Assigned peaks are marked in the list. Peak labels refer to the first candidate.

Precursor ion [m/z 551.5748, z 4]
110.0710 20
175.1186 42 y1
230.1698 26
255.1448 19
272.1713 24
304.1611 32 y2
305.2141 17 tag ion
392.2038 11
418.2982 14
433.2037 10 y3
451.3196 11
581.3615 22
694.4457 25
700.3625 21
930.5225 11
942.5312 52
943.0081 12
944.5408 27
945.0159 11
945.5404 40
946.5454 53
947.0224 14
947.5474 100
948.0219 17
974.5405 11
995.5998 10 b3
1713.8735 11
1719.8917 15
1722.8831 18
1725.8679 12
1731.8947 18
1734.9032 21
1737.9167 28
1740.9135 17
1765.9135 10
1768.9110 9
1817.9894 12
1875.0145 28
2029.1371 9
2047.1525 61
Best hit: (tmtpro)-K(tmtpro)EELTK(tmtpro)EEER, 0.90
Monoisotopic mass: 2202.2677 Da
Mass error: +1.1 ppm
Share of listed intensity explained: 12%
Backbone bonds with an ion: 4 of 9
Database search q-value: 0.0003
Protein: RNA-binding protein 26 (Rbm26, Q6NZN0)
Residues: 107-116
Species: Mus musculus
Residues whose order the peaks leave open: K1-E3, L4-E7

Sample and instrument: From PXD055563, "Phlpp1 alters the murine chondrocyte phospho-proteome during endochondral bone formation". Sampled organism(s): Mus musculus. Digestion: trypsin. Spectrometer: Orbitrap Fusion Lumos.